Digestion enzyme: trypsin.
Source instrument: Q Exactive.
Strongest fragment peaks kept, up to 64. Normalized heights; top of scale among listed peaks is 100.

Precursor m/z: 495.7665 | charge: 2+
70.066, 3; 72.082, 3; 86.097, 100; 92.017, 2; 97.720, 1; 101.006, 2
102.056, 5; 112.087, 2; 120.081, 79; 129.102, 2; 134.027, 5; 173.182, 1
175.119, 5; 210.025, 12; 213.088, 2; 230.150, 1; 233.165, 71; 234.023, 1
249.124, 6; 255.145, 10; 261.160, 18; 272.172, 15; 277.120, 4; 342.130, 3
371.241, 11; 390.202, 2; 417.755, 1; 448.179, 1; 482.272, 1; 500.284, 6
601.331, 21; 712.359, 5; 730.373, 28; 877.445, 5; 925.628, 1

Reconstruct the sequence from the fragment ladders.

The precursor, m/z 495.7665 with charge state 2+, has neutral mass 989.518 Da.

Series: y; read from: C-terminus; start: water plus a proton (19.018):
y1 175.119: +156.101 = R
y2 272.172: +97.053 = P
y3 371.241: +99.069 = V
y4 500.284: +129.043 = E
y5 601.331: +101.047 = T
y6 730.373: +129.042 = E
y7 877.445: +147.072 = F
From: last y ion; to: whole peptide (MH+); difference: 113.08 = L/I

With a proton (1.007) as the starting point, the b ladder from the N-terminus reads:
b2 261.160: +260.153 = a gap that may be F + L/I (this step gives no order)
b3 390.202: +129.042 = E

Matched peptide: LFETEVPR. Calculated mass: 989.518 Da. These steps cannot tell L from I.

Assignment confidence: 99%
Assigned peaks: 175.12: y1 | 272.17: y2 | 371.24: y3 | 500.28: y4 | 601.33: y5 | 730.37: y6 | 877.45: y7 | 261.16: b2 | 390.20: b3 | 255.15: y2-17 | 482.27: y4-18 | 712.36: y6-18 | 233.17: a2 | 249.12: internal-FE-28 | 277.12: internal-FE | 70.07: imm(P) | 72.08: imm(V) | 86.10: imm(L/I) | 102.06: imm(E) | 112.09: imm(R-17) | 120.08: imm(F)